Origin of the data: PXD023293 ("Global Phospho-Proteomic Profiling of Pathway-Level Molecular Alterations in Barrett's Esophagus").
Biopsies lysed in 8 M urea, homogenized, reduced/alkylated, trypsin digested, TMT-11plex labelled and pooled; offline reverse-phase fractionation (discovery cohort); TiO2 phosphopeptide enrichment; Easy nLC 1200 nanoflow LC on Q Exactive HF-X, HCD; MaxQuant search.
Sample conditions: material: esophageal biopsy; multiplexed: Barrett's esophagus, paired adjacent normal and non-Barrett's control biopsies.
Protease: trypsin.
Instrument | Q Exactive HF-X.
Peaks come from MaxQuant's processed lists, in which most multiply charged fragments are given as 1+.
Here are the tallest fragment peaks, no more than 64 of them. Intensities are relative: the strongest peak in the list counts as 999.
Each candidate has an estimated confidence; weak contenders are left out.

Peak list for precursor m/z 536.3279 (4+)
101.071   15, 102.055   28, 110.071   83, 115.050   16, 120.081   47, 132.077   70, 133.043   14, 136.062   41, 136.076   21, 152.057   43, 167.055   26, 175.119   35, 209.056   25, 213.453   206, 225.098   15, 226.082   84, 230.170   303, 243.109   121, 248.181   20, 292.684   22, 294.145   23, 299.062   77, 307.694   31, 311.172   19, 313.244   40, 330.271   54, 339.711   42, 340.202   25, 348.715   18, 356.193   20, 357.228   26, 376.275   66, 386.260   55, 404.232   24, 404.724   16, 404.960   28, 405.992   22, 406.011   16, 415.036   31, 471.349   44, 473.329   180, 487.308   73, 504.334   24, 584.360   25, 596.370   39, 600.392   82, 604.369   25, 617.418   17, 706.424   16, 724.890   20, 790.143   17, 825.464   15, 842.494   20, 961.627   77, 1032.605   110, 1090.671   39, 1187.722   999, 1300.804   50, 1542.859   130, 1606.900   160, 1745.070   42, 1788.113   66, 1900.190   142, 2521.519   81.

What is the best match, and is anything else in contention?
NQLK[+229.1629]ELPEK[+229.1629]MPK[+229.1629]
Conf.: 0.99

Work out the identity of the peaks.
1187.72 (y6), 230.17 (whole tag), 473.33 (y2), 1900.19 (y10), 243.11 (b2), 226.08 (b2-17), 600.39 (internal-LK[+229.1629]E), 961.63 (y4), 487.31 (internal-K[+229.1629]E), 376.28 (y1), 1300.80 (y7), 471.35 (internal-LK[+229.1629]), 596.37 (y9^3), 1090.67 (y5), 102.06 (E immonium), 357.23 (b4^2), 604.37 (y3), 584.36 (internal-PEK[+229.1629]), 356.19 (b3), 842.49 (b5), 348.72 (b4-17^2), 706.42 (y8-18^2), 825.46 (b5-17), 225.10 (b2-18), 101.07 (Q immonium)

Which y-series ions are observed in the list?
y1, y2, y3, y4, y5, y6, y7, y9 and y10.

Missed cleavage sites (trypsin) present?
Cleavage was missed after K4 and K9, for a total of 2.

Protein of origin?
Decorin (DCN, P07585), residues 139 to 150.